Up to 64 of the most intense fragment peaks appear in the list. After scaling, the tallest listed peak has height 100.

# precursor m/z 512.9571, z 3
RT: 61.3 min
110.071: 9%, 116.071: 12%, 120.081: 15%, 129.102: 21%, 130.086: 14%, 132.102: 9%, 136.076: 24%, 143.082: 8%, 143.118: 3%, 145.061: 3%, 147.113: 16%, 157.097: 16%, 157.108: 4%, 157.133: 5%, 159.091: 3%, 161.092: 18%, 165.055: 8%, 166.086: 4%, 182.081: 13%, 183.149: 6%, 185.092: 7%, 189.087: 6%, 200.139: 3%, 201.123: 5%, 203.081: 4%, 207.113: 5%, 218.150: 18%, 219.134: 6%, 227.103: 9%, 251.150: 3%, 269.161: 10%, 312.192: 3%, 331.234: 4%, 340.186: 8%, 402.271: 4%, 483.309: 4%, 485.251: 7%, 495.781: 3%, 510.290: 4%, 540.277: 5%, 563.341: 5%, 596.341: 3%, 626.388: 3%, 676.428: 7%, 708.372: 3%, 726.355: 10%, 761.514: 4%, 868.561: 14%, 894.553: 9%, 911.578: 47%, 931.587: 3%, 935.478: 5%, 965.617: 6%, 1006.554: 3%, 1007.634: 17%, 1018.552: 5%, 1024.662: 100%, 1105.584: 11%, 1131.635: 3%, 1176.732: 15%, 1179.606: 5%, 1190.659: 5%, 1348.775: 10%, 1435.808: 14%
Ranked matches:
#1 TSGDFRKLMVALAK (0.99)
Modifications: none
Elemental formula: C68H117N19O19S
Calculated monoisotopic mass: 1535.8494 Da
Mass error: +0.1 ppm
Matched intensity: 26%
Bonds covered: 7 of 13
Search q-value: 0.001
Stretches of unproven order: G3-D4, F5-V10
Peak labels: 120.081 (immonium F), 129.102 (y1-H2O+), 130.086 (y1-NH3+), 147.113 (y1+), 161.092 (a2+), 189.087 (b2+), 200.139 (y2-H2O+), 201.123 (y2-NH3+), 218.150 (y2+), 331.234 (y3+), 402.271 (y4+), 1176.732 (y10+), 1348.775 (y12+), 1435.808 (y13+)

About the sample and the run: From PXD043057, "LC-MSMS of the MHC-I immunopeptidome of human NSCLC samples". Sample species: Homo sapiens. Conditions of this sample: material: lung tumor tissue; clinical group: non-small cell lung carcinoma; extract: MHC class I immunoprecipitation (W6/32), eluted peptides. Peptides analyzed as is, no protease digest. Mass spectrometer: orbitrap.